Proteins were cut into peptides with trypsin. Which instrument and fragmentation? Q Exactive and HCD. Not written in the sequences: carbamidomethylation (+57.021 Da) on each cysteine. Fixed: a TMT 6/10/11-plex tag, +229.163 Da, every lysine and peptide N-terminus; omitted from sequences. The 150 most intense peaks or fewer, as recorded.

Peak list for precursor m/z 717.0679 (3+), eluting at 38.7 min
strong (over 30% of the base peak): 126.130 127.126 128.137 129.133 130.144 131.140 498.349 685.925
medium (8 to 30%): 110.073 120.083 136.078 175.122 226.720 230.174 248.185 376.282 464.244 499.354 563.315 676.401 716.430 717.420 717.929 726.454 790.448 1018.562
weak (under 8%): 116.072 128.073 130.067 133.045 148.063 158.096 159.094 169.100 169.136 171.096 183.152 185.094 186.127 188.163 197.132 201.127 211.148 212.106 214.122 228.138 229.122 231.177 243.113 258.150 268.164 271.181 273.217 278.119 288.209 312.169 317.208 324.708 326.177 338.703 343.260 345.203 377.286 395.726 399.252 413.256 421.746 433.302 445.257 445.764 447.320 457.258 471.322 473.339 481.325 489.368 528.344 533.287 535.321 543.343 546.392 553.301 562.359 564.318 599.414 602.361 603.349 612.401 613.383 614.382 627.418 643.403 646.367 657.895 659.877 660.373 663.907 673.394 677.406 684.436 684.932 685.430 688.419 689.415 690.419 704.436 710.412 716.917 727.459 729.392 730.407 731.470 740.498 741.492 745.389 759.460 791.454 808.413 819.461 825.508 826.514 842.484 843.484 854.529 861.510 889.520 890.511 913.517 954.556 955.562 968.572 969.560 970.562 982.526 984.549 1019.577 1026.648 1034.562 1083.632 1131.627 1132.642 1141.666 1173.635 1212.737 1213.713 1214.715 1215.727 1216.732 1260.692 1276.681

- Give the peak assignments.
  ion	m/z
y1	175.12
y2	288.21
y4	498.35
y5	613.38
y6	726.45
y7	854.53
y8	968.57
y9	1131.63
y10	1260.69
b1	317.21
b2	464.24
b3	563.32
b4	676.40
b5	790.45
b6	889.52
b7	1018.56
y1-NH3	158.10
y2-NH3	271.18
y4-NH3	481.33
b4-CH4SO	612.40
b6-CH4SO	825.51
b7-CH4SO	954.56
a3	535.32
a6	861.51
int. LDP	326.18
immonium Y	136.08
intact tag	230.17
tag reporter	126.13
tag reporter	127.13
tag reporter	128.14
tag reporter	129.13
tag reporter	130.14
tag reporter	131.14
intact tag+i	231.18
y4+i	499.35
b3+i	564.32
y5+i	614.38
b4+i	677.41
y6+i	727.46
b5+i	791.45
b6-CH4SO+i	826.51
b6+i	890.51
b7-CH4SO+i	955.56
y8+i	969.56
b7+i	1019.58
y9+i	1132.64

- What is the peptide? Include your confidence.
  SM(ox)VINVEYNQLDPLLR - very high